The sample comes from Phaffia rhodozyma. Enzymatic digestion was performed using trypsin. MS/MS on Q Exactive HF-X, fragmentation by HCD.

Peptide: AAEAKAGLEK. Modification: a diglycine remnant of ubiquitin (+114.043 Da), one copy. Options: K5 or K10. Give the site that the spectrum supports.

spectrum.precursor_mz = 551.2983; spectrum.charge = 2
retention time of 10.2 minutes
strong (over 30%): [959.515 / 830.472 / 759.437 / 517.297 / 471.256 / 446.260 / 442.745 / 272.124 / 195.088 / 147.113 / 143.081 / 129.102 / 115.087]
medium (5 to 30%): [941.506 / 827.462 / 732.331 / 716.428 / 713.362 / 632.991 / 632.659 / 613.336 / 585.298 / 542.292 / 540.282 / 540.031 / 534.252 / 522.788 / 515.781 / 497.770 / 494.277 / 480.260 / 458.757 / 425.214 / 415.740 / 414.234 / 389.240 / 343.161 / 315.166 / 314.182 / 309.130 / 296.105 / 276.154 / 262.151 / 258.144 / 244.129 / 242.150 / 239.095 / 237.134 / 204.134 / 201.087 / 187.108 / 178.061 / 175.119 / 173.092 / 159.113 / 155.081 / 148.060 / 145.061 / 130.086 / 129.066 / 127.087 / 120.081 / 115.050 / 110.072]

The modification resides on K5; written in full, AAEAK(gg)AGLEK. On the basis of y_1 at 147.113, y_4 at 446.260 and y_5 at 517.297, the site that fits is K5, not K10.

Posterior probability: 0.99
Fragment annotation:
115.087: a_2
129.066: AG internal
129.102: y_1-H2O
130.086: y_1-NH3
143.081: b_2
147.113: y_1
173.092: AE-CO internal
201.087: AE internal
242.150: AGL internal
244.129: a_3
258.144: y_2-H2O
272.124: b_3
276.154: y_2
314.182: AK(gg) internal
315.166: a_4
343.161: b_4
389.240: y_3
415.740: y_7++
446.260: y_4
471.256: y_8-H2O++
480.260: y_8++
515.781: y_9++
517.297: y_5
542.292: p-H2O++
585.298: b_5
713.362: b_7
759.437: y_6
830.472: y_7
941.506: y_8-H2O
959.515: y_8